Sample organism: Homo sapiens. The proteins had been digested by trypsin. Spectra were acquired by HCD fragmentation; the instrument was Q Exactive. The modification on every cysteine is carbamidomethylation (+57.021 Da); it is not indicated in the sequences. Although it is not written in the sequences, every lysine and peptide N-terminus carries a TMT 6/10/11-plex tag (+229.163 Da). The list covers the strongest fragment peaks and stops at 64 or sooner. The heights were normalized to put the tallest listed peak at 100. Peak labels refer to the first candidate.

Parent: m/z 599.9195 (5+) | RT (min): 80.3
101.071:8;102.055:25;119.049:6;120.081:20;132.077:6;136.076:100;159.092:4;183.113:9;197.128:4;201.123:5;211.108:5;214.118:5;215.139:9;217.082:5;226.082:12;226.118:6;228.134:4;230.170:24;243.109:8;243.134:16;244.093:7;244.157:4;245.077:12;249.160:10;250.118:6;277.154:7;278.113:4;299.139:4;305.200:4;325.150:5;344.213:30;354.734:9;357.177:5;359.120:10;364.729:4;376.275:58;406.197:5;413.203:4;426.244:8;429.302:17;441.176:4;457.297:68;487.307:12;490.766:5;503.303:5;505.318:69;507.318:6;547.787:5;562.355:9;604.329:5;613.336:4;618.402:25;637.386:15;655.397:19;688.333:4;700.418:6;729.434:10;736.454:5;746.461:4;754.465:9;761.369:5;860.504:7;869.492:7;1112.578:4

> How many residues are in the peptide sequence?
Residues: 21.

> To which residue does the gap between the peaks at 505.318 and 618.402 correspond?
The interval measures 113.084 and matches leucine or isoleucine (L/I), residue mass 113.084.

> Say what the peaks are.
376.275,y1
505.318,y2
618.402,y3
746.461,y4
860.504,y5
344.213,b1
457.297,b2
655.397,b4
754.465,b5
869.492,b6
1112.578,b8
487.307,y2-H2O
244.157,y2-H2O++
729.434,y4-NH3
364.729,y4-H2O++
637.386,b4-H2O
736.454,b5-H2O
429.302,a2
183.113,int(TV-H2O)
201.123,int(TV)
214.118,int(VN)
215.139,int(LE-CO)
217.082,int(N[Deamidated]E-CO)
226.082,int(EN-H2O)
228.134,int(NL)
243.109,int(NQ)
243.134,int(LE)
244.093,int(EN)
245.077,int(N[Deamidated]E)
249.160,int(YL-CO)
250.118,int(NY-CO)
277.154,int(YL)
278.113,int(NY)
357.177,int(ENL)
359.120,int(N[Deamidated]EN)
406.197,int(YLE)
413.203,int(PTVN[Deamidated])
441.176,int(NYY)
101.071,Q immonium
102.055,E immonium
136.076,Y immonium
230.170,whole tag

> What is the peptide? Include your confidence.
#1 NIPTVN[Deamidated]ENLENYYLEVNQLEK | probable, 90%
#2 NIPTVNEN[Deamidated]LENYYLEVNQLEK | unlikely, 5%
The fragments leave the site open.

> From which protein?
Lumican (LUM, P51884), residues 268 to 288.

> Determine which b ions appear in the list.
b1, b2, b4, b5, b6 and b8.